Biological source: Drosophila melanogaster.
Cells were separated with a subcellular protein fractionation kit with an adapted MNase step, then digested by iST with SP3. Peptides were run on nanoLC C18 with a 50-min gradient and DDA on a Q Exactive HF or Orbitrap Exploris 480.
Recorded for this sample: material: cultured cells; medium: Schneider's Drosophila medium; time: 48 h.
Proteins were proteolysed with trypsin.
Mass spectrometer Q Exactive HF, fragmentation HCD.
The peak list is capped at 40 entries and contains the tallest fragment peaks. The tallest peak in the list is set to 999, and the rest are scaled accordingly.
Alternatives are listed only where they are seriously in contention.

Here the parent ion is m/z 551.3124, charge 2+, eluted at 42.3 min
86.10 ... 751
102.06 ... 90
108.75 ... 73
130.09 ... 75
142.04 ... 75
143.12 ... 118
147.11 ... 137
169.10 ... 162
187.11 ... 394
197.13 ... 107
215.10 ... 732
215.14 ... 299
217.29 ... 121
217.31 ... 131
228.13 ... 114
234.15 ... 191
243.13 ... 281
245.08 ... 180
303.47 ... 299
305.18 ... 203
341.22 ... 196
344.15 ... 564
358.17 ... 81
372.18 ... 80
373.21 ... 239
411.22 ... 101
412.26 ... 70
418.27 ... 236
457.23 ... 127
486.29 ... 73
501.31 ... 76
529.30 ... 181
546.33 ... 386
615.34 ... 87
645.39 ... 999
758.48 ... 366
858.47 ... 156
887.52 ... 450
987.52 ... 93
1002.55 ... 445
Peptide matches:
1. VDEIVQLASK (near certain)
Modifications: none
Elemental formula: C48H84N12O17
Monoisotopic mass: 1100.6077 Da
Mass error: +2.3 ppm
Organism: Drosophila melanogaster
Precursor neutral mass: 1100.610 Da
Labelled peaks:
| m/z | ion |
|---|---|
| 86.10 | Imm-L/I |
| 102.06 | Imm-E |
| 130.09 | y_1-NH3 |
| 147.11 | y_1 |
| 187.11 | a_2 |
| 215.10 | b_2 |
| 215.14 | int. EI-CO |
| 228.13 | int. VQ |
| 234.15 | y_2 |
| 243.13 | int. EI |
| 245.08 | int. DE |
| 305.18 | y_3 |
| 341.22 | int. IVQ |
| 344.15 | b_3 |
| 412.26 | int. VQLA |
| 418.27 | y_4 |
| 457.23 | b_4 |
| 529.30 | y_5-NH3 |
| 546.33 | y_5 |
| 645.39 | y_6 |
| 758.48 | y_7 |
| 887.52 | y_8 |
| 1002.55 | y_9 |